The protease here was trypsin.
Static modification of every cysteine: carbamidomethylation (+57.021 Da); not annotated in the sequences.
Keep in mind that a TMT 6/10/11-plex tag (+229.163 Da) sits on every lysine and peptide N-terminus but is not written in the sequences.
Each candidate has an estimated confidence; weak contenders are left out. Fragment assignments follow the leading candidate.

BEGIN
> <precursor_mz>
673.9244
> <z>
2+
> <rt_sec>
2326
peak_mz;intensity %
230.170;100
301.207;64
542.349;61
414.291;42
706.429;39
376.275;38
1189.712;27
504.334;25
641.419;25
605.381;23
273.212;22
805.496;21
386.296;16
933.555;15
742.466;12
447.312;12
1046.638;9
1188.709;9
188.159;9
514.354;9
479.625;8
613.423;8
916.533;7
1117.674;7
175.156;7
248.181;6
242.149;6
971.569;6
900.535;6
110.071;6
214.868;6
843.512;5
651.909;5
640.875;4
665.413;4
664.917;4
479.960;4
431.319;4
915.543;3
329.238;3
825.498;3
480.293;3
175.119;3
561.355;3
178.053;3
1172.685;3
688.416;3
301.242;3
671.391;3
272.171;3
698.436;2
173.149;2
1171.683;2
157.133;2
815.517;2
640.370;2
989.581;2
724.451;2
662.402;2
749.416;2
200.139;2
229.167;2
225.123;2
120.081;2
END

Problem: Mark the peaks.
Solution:
376.275,y1 +K
447.312,y2 +A
504.334,y3 +G
605.381,y4 +T
706.429,y5 +T
805.496,y6 +V
933.555,y7 +Q
1046.638,y8 +I
301.207,b1 +A
414.291,b2 +I
542.349,b3 +Q
641.419,b4 +V
742.466,b5 +T
843.512,b6 +T
900.535,b7 +G
971.569,b8 +A
688.416,y5-H2O
915.543,y7-H2O
916.533,y7-NH3
724.451,b5-H2O
825.498,b6-H2O
273.212,a1
386.296,a2
514.354,a3
613.423,a4
815.517,a6
664.917,parent-H2O^2
665.413,parent-NH3^2
242.149,internal-IQ
230.170,intact tag

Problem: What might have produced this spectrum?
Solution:
  AIQVTTGAK 99%

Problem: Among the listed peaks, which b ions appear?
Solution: b1, b2, b3, b4, b5, b6, b7 and b8.